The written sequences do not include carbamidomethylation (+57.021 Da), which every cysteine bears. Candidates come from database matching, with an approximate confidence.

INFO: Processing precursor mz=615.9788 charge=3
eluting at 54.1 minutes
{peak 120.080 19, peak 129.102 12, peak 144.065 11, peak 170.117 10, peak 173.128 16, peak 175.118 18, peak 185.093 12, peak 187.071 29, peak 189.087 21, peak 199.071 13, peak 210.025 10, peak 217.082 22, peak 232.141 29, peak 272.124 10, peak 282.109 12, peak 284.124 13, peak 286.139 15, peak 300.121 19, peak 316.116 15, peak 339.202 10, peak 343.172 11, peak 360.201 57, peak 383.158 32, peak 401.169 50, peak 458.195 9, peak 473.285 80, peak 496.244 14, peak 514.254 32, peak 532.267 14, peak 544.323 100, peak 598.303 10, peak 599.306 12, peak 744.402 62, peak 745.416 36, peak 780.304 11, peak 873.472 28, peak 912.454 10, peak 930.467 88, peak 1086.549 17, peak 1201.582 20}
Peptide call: HAFNM[Oxidation]LISDRLGYHR [very likely, 90%]
Chemical formula: C81H124N26O22S; Calculated monoisotopic mass: 1844.9104 Da; Precursor error: +2.2 ppm; Intensity explained: 22%; Precursor neutral mass: 1844.915 Da
Explained peaks:
175.118 → y1+ +R
532.267 → y4+ +GYH
930.467 → b8+
1201.582 → b10+ +DR
514.254 → y4-H2O+
300.121 → b5-H2O++
912.454 → b8-H2O+
120.080 → F immonium

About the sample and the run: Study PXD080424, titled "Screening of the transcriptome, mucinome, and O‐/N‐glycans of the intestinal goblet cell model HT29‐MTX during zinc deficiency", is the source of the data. The analysed material came from Homo sapiens. The sample was digested using trypsin. Instrument: Orbitrap Eclipse, HCD.